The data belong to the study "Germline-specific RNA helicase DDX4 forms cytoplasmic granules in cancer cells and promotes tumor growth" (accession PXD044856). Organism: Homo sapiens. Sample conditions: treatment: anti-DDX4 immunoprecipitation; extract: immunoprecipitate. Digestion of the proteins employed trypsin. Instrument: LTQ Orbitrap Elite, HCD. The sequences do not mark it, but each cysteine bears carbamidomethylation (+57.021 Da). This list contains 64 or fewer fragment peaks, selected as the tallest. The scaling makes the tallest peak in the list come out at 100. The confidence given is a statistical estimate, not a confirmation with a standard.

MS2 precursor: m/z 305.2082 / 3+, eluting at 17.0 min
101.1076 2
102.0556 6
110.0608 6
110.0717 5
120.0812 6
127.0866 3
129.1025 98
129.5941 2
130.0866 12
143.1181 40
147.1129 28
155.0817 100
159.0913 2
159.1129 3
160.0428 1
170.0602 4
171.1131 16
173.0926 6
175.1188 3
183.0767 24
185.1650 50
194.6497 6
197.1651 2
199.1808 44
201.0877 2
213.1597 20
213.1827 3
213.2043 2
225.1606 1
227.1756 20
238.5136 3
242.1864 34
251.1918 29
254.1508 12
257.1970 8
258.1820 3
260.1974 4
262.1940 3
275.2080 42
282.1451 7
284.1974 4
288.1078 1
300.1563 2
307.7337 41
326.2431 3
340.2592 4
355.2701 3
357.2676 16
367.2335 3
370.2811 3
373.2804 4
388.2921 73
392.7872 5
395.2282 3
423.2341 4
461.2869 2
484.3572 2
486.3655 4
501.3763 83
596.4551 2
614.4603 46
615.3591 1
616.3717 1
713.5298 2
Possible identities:
1) EAVLLLKK: 0.99
Formula: C43H80N10O11 | Monoisotopic mass: 912.6008 Da | Precursor mass error: +2.1 ppm | Intensity explained: 81% | Backbone bonds with an ion: 7 of 7 | From protein: Large ribosomal subunit protein uL4 (RPL4, P36578) | Position in protein: 166-173 | Taxon: Homo sapiens
Peak assignments: 101.1076 imm. K, 102.0556 a1, 129.1025 y1-18, 129.5941 y2-17^2, 130.0866 y1-17, 143.1181 internal AV-28, 147.1129 y1, 171.1131 internal AV, 173.0926 a2, 183.0767 b2-18, 185.1650 internal VL-28, 194.6497 y3^2, 199.1808 internal LL-28, 201.0877 b2, 213.1597 internal VL, 227.1756 internal LL, 238.5136 y6^3, 242.1864 internal LK, 251.1918 y4^2, 257.1970 y2-18, 258.1820 y2-17, 262.1940 y7^3, 275.2080 y2, 282.1451 b3-18, 284.1974 internal AVL, 300.1563 b3, 307.7337 y5^2, 326.2431 internal VLL, 340.2592 internal LLL, 355.2701 internal LLK, 357.2676 y6^2, 370.2811 y3-18, 388.2921 y3, 392.7872 y7^2, 395.2282 b4-18, 501.3763 y4, 614.4603 y5, 713.5298 y6